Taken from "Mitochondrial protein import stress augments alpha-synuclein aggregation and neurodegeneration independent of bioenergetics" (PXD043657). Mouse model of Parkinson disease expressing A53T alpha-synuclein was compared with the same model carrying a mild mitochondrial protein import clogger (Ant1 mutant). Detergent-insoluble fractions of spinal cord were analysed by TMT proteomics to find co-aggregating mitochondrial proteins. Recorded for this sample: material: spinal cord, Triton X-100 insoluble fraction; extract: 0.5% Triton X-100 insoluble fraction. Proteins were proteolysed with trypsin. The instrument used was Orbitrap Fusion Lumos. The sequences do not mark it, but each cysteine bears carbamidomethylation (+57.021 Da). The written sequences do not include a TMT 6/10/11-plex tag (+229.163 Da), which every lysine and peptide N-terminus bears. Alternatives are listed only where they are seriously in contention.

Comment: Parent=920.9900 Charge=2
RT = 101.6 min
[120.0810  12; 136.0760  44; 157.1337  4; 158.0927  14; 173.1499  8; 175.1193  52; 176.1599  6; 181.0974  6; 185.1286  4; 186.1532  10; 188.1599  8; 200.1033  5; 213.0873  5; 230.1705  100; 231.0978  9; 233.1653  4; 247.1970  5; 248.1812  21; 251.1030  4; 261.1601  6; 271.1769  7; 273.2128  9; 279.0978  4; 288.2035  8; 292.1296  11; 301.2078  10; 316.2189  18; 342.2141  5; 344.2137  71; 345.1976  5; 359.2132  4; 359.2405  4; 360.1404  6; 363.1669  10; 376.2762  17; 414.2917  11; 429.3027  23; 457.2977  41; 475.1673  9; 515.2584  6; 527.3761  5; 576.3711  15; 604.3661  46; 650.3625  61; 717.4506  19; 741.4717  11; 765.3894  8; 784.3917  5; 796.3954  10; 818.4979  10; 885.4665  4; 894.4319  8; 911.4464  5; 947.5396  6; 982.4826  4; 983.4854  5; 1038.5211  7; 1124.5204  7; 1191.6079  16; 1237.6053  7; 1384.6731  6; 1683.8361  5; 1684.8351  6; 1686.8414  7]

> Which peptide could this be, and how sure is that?
NLFITEEDYQALR
Confidence: 0.99

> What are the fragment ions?
immonium F (120.0810), immonium Y (136.0760), AL-CO internal (157.1337), y1-NH3 (158.0927), y1 (175.1193), AL internal (185.1286), QA internal (200.1033), TE-H2O internal (213.0873), tag ion (230.1705), TE internal (231.0978), LF-CO internal (233.1653), DY-CO internal (251.1030), LF internal (261.1601), y2-NH3 (271.1769), DY internal (279.0978), y2 (288.2035), YQ internal (292.1296), a1 (316.2189), y3-NH3 (342.2141), b1 (344.2137), y3 (359.2405), TEE internal (360.1404), YQA internal (363.1669), a2 (429.3027), b2 (457.2977), TEED internal (475.1673), a3 (576.3711), b3 (604.3661), y5 (650.3625), b4 (717.4506), y6 (765.3894), b5 (818.4979), y7 (894.4319), b6 (947.5396), y9 (1124.5204), b8 (1191.6079), y10 (1237.6053), y11 (1384.6731)

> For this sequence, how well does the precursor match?
Taking 920.9858 as the calculated m/z, the error equals +4.6 ppm.